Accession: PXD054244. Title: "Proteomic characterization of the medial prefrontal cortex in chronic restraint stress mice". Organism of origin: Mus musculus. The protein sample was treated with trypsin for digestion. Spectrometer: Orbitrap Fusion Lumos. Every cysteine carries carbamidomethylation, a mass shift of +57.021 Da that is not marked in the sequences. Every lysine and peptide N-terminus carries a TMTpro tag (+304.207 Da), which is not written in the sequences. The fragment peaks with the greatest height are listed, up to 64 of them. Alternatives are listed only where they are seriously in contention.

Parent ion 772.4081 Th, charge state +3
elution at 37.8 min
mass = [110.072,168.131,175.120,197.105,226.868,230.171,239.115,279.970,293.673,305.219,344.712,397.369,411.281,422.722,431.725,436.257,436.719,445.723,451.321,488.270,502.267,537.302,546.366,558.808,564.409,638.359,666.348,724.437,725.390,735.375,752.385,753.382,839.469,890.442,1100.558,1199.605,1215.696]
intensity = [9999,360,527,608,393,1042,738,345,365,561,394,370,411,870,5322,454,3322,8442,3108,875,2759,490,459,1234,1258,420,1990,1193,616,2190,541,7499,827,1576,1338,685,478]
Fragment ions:
- 110.072: immonium H
- 305.219: cleaved tag
- 436.257: b1
- 436.719: b5-H2O++
- 445.723: b5++
- 451.321: y1
- 502.267: b6++
- 537.302: b2
- 558.808: b7++
- 564.409: y2
- 638.359: a3
- 666.348: b3
- 724.437: y3
- 725.390: a4
- 735.375: b4-H2O
- 753.382: b4
- 839.469: y4
- 890.442: b5
- 1100.558: y6
- 1199.605: y7
Rank 1: MTESHLLVTCDCLK, firm
Modified residues: only the fixed ones
Calculated mass: 2314.1980 Da
Error: +1.9 ppm
Source protein: DCC-interacting protein 13-alpha (Appl1, Q8K3H0)
Position in protein: 539-552
Protein's organism: Mus musculus
Neutral mass: 2314.202 Da
Residues the ladder does not order: T9-C10